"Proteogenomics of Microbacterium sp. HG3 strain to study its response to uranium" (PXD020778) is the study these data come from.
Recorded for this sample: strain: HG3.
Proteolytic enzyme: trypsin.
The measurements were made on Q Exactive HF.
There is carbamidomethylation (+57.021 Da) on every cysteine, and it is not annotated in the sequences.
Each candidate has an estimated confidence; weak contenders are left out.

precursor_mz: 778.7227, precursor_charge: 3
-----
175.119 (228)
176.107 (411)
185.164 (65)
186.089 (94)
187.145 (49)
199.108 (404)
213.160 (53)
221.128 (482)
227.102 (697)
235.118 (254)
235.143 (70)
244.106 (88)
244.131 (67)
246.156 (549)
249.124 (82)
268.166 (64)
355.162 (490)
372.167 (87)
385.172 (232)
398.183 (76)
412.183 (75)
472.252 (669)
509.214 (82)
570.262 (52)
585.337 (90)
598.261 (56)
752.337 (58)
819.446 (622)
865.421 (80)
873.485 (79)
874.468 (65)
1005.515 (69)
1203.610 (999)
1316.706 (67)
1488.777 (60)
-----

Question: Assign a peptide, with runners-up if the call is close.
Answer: FTPEQGWATLPTGEPHLPEAR [99%]

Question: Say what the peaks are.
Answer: 175.119 = y1; 246.156 = y2; 472.252 = y4; 585.337 = y5; 819.446 = y7; 1005.515 = y9; 1203.610 = y11; 1316.706 = y12; 1488.777 = y14; 249.124 = b2; 221.128 = a2; 186.089 = internal-QG; 199.108 = internal-TP; 227.102 = internal-PE; 235.118 = internal-PH; 244.106 = internal-GW; 355.162 = internal-PEQ; 372.167 = internal-QGW; 385.172 = internal-PTGE; 412.183 = internal-PEQG; 598.261 = internal-PEQGW

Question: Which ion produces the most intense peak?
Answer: m/z 1203.610 is identified as y11, representing the last 11 residues (PTGEPHLPEAR), charge 1+.

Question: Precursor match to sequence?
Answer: The error is +1.0 ppm, given a calculated m/z of 778.7220.